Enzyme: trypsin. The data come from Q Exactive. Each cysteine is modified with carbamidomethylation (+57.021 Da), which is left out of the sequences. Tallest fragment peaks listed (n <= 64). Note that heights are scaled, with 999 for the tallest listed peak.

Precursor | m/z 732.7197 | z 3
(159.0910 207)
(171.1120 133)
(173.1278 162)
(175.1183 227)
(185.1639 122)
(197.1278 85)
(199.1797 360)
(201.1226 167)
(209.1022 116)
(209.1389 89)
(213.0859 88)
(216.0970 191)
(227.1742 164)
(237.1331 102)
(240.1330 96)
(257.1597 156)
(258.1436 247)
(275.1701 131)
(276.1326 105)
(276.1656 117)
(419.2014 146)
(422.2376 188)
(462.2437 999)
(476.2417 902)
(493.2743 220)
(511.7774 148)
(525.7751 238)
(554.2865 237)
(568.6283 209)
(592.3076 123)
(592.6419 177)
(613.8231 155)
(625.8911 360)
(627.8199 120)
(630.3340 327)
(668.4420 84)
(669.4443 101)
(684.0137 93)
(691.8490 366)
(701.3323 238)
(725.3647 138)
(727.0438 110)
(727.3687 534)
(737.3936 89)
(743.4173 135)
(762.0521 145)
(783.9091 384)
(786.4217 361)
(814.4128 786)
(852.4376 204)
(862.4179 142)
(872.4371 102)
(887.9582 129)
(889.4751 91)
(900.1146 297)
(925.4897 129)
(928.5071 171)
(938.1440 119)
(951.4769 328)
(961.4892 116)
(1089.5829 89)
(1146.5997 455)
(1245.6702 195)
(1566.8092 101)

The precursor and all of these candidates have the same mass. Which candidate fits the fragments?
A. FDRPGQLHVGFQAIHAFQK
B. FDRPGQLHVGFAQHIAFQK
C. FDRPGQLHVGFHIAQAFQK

Answer: A, FDRPGQLHVGFQAIHAFQK.

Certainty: very strong, 99%
Fragment annotation: 275.1701: y2, 422.2376: y3, 493.2743: y4, 630.3340: y5, 743.4173: y6, 1089.5829: y9, 1146.5997: y10, 1245.6702: y11, 889.4751: y16 2+, 419.2014: b3, 701.3323: b6, 814.4128: b7, 951.4769: b8, 476.2417: b8 2+, 525.7751: b9 2+, 554.2865: b10 2+, 627.8199: b11 2+, 691.8490: b12 2+, 727.3687: b13 2+, 1566.8092: b14, 783.9091: b14 2+, 852.4376: b15 2+, 887.9582: b16 2+, 961.4892: b17 2+, 257.1597: y2-H2O, 258.1436: y2-NH3, 925.4897: y8-NH3, 786.4217: a7, 727.0438: prec-NH3 3+, 209.1022: internal-HA, 209.1389: internal-HV-CO, 237.1331: internal-HV, 276.1326: internal-FQ